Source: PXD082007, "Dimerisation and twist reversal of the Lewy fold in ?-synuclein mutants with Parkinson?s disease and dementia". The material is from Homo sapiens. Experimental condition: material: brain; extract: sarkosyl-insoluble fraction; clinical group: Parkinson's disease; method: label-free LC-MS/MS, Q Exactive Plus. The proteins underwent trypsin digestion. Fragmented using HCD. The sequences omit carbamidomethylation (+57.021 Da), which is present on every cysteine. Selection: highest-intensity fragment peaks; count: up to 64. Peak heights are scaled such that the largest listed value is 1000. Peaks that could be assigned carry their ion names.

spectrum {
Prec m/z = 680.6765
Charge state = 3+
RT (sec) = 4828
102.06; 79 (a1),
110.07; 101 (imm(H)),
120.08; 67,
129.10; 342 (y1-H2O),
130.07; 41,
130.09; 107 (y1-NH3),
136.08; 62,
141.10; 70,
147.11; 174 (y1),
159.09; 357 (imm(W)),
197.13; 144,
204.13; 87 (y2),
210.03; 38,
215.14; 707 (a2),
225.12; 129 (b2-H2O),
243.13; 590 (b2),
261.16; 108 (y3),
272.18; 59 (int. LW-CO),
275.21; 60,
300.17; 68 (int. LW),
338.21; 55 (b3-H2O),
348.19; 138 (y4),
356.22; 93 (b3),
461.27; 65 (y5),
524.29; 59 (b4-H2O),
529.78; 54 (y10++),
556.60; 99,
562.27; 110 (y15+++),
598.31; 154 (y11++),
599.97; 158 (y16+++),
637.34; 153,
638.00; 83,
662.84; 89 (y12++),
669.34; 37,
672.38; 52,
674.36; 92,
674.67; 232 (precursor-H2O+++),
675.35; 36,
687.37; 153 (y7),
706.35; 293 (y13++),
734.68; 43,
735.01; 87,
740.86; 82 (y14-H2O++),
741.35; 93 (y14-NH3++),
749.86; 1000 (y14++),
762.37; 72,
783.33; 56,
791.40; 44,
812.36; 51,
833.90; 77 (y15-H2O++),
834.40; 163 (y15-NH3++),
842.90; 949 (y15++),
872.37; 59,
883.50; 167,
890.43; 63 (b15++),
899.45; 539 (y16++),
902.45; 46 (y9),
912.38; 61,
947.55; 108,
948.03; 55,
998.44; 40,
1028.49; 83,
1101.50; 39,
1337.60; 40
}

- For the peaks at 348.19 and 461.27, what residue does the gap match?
  It works out to 113.08, which fits leucine or isoleucine (L/I) (residue mass 113.08).

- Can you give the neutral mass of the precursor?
  Result 2039.008 Da; calc: (m/z − 1.00728) × 3.

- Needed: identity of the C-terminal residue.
  Lysine (K).

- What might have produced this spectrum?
  1) ELLWSSEHRSQPELSGGK (confidence 0.99)